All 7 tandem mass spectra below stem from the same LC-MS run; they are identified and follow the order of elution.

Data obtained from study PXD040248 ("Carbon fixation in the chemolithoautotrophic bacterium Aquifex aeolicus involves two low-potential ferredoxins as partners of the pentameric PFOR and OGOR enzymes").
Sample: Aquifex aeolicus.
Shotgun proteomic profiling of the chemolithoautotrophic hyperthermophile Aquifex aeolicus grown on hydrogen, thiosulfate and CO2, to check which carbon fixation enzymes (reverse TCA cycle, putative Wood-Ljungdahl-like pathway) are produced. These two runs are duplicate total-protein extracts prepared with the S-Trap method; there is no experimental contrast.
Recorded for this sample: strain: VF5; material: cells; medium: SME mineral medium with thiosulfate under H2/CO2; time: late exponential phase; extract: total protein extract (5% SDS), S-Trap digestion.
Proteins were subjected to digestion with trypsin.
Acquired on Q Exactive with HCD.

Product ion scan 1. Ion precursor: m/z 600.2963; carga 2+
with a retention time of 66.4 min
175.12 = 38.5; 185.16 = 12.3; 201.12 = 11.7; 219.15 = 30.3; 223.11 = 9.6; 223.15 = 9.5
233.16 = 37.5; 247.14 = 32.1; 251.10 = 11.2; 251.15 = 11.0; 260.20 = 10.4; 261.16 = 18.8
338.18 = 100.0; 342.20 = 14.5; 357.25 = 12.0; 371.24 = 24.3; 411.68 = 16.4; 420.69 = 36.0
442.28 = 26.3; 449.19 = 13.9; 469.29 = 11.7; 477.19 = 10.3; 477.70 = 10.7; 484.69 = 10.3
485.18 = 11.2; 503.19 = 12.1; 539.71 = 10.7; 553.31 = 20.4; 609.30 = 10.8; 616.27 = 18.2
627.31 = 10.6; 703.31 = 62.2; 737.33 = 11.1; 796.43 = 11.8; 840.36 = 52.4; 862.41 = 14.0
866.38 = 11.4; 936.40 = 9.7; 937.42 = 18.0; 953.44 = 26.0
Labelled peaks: 175.12 [y1], 219.15 [a2], 223.11 [int. SY-CO], 223.15 [int. LH-CO], 233.16 [int. FL-CO], 247.14 [b2], 251.10 [int. SY], 251.15 [int. LH], 261.16 [int. FL], 338.18 [y2], 411.68 [y6-H2O++], 420.69 [y6++], 503.19 [int. HSYD], 616.27 [y4], 703.31 [y5], 840.36 [y6], 862.41 [b7], 953.44 [y7]
Putative peptide: VFLHSYDYR, 0.99

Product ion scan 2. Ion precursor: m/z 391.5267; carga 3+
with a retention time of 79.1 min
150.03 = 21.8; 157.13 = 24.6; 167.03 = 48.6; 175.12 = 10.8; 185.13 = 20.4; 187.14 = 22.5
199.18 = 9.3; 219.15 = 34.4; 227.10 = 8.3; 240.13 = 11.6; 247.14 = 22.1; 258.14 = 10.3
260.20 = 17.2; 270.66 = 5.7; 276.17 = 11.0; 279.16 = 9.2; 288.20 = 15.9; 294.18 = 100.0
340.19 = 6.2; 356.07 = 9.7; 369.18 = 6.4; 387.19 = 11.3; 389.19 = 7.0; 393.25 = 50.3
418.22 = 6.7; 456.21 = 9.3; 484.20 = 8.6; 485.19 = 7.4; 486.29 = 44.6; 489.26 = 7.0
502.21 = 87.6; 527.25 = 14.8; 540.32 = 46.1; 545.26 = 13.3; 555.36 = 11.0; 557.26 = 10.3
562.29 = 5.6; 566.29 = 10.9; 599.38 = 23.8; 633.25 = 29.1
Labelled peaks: 219.15 [int. FV-CO], 240.13 [b2-H2O], 247.14 [int. FV], 258.14 [b2], 270.66 [y4++], 276.17 [y2-H2O], 294.18 [y2], 369.18 [b3-H2O], 387.19 [b3], 393.25 [y3], 484.20 [b4-H2O], 485.19 [b4-NH3], 502.21 [b4], 540.32 [y4], 633.25 [b5]
Putative peptide: KEEDMFVFK, 0.99

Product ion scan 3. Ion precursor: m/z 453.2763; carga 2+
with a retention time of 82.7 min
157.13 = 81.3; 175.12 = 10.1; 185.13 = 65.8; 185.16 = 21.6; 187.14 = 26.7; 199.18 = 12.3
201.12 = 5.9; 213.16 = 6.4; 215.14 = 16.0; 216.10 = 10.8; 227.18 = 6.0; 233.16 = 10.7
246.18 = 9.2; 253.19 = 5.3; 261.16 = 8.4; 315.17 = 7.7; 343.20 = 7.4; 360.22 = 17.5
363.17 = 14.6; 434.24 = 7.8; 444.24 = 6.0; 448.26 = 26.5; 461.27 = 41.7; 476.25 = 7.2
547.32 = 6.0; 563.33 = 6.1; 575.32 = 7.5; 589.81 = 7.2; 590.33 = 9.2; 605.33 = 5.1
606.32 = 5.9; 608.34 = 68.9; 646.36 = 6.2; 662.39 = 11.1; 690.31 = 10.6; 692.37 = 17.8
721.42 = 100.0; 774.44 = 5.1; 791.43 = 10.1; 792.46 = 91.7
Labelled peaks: 157.13 [a2], 185.13 [b2], 216.10 [int. TN], 233.16 [int. LF-CO], 246.18 [y2], 261.16 [int. LF], 315.17 [int. TNV], 343.20 [y3-NH3], 360.22 [y3], 363.17 [int. FTN], 461.27 [y4], 476.25 [int. LFTN], 590.33 [y5-H2O], 608.34 [y5], 721.42 [y6], 792.46 [y7]
Putative peptide: IALFTNVK, 0.99

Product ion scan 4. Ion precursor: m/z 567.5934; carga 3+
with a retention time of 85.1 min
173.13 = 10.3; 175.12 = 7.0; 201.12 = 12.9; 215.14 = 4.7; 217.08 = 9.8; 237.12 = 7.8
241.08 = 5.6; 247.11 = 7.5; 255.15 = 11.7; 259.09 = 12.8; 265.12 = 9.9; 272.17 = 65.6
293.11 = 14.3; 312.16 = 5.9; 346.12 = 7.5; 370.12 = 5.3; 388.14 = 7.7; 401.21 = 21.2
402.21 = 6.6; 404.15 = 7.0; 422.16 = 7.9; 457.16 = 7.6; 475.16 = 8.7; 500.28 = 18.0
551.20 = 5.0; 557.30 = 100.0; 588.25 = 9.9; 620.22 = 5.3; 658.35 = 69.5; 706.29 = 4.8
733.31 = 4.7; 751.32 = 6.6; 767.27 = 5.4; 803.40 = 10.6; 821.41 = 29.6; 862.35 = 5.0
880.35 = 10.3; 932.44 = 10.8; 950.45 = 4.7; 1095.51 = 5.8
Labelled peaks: 173.13 [a2], 175.12 [y1], 201.12 [b2], 217.08 [int. SE], 237.12 [int. YT-CO], 241.08 [int. EE-H2O], 247.11 [int. YT-H2O], 255.15 [y2-NH3], 259.09 [int. EE], 265.12 [int. YT], 272.17 [y2], 293.11 [int. EY], 312.16 [b3-H2O], 346.12 [int. SEE], 370.12 [int. EEE-H2O], 388.14 [int. EEE], 401.21 [y3], 402.21 [y7-H2O++], 404.15 [int. EEY-H2O], 422.16 [int. EEY], 475.16 [int. SEEE], 500.28 [y4], 551.20 [int. EEEY], 557.30 [y5], 588.25 [b5], 658.35 [y6], 733.31 [b6-H2O], 751.32 [b6], 803.40 [y7-H2O], 821.41 [y7], 862.35 [b7-H2O], 880.35 [b7], 932.44 [y8-H2O], 950.45 [y8], 1095.51 [y9-H2O]
Putative peptide: LSEEEYEYTGVEPR, 0.99

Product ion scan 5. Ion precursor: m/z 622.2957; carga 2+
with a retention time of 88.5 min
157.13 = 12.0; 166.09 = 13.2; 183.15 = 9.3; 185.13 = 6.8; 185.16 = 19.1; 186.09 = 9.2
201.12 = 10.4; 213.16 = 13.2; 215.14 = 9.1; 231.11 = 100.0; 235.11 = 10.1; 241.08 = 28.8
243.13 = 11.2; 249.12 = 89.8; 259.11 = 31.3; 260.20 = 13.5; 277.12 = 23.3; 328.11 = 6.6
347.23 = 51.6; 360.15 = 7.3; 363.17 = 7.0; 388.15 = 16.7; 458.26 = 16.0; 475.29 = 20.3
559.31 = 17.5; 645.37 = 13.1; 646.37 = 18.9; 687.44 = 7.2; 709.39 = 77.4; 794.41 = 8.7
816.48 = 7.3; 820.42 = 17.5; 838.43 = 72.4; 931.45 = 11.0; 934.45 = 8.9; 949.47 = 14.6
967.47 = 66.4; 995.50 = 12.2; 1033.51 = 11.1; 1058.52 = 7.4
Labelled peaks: 201.12 [int. SL], 235.11 [int. SF], 249.12 [a2], 259.11 [b2-H2O], 260.20 [y2], 277.12 [b2], 347.23 [y3], 363.17 [int. SFQ], 388.15 [b3-H2O], 458.26 [y4-NH3], 475.29 [y4], 709.39 [y6], 820.42 [y7-H2O], 838.43 [y7], 949.47 [y8-H2O], 967.47 [y8]
Putative peptide: EFEESFQSLK, 0.99

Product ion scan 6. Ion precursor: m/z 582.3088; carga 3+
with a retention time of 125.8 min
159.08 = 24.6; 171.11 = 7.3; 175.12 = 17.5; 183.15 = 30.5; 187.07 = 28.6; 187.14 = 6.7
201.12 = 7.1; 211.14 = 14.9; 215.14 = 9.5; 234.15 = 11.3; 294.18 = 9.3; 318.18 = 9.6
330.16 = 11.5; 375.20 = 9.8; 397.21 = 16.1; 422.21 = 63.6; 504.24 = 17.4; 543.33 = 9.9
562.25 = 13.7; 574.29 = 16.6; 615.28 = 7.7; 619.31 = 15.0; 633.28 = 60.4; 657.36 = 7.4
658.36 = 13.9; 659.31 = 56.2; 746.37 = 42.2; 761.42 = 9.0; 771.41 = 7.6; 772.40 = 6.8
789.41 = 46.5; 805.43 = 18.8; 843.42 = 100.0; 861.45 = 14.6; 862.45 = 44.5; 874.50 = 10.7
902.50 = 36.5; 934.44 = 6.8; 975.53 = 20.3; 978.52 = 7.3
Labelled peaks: 171.11 [int. LG], 175.12 [y1], 211.14 [b2-NH3], 318.18 [int. FLG], 375.20 [y3], 422.21 [y7++], 504.24 [y4], 615.28 [y5-H2O], 619.31 [b5], 633.28 [y5], 746.37 [y6], 761.42 [a7], 771.41 [b7-H2O], 789.41 [b7], 843.42 [y7], 874.50 [a8], 902.50 [b8]
Putative peptide: KVDEFLGLPLEEAER, 0.99

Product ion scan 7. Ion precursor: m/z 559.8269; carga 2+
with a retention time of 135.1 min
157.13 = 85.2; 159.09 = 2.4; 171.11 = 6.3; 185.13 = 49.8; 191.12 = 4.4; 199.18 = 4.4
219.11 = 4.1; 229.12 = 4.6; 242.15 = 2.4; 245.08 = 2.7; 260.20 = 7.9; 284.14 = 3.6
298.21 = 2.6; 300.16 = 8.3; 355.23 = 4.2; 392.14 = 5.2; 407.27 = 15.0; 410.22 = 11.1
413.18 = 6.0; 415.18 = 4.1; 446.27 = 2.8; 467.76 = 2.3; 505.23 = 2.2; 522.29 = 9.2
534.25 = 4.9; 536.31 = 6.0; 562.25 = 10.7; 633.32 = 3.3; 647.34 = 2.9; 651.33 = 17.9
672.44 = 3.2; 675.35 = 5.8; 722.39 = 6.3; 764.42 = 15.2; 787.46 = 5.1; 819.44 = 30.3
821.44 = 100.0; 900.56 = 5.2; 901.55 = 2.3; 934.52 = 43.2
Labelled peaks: 157.13 [a2], 171.11 [int. IG], 185.13 [b2], 245.08 [int. ED], 260.20 [y2], 298.21 [b3], 300.16 [int. GIE], 355.23 [b4], 392.14 [int. EDF], 407.27 [y3], 415.18 [int. GIED], 467.76 [y8++], 505.23 [int. IEDF], 522.29 [y4], 633.32 [y5-H2O], 651.33 [y5], 764.42 [y6], 821.44 [y7], 934.52 [y8]
Putative peptide: ALIGIEDFLK, 0.99